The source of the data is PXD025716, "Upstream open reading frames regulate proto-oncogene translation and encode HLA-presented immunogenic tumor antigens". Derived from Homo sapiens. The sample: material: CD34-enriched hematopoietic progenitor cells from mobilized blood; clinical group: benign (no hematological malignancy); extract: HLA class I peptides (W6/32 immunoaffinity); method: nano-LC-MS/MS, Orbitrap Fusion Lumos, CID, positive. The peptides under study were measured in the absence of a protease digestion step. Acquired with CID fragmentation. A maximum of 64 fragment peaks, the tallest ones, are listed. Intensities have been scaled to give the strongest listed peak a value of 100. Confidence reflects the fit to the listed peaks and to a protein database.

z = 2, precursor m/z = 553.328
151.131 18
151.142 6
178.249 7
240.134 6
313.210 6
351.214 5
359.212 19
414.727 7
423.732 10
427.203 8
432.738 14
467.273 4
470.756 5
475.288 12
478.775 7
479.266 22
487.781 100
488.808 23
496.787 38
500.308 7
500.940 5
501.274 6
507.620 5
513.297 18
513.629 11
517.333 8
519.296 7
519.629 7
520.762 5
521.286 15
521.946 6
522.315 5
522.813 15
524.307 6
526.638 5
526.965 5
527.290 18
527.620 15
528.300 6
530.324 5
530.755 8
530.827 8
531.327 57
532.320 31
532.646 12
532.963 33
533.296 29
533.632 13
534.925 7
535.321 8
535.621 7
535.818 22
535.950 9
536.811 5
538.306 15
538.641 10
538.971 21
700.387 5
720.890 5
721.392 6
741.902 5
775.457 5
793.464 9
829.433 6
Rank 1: RRFEKEKL - 99%
Elemental formula: C49H84N16O13 | Calculated monoisotopic mass: 1104.6404 Da | Explained intensity: 24% | Bond coverage: 5 of 7 | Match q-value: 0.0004 | Protein: Integrin beta-2 (ITGB2, P05107) | Residues: 736-743 | Precursor neutral mass: 1104.641 Da | Order not fixed by the main ion series: F3-E4
Labelled peaks: b2+ 313.210 | b5++ 359.212 | b6-H2O++ 414.727 | b6++ 423.732 | b7-H2O++ 478.775 | b7-NH3++ 479.266 | b7++ 487.781 | y4-NH3+ 500.308 | y4+ 517.333 | b5-NH3+ 700.387 | b6-NH3+ 829.433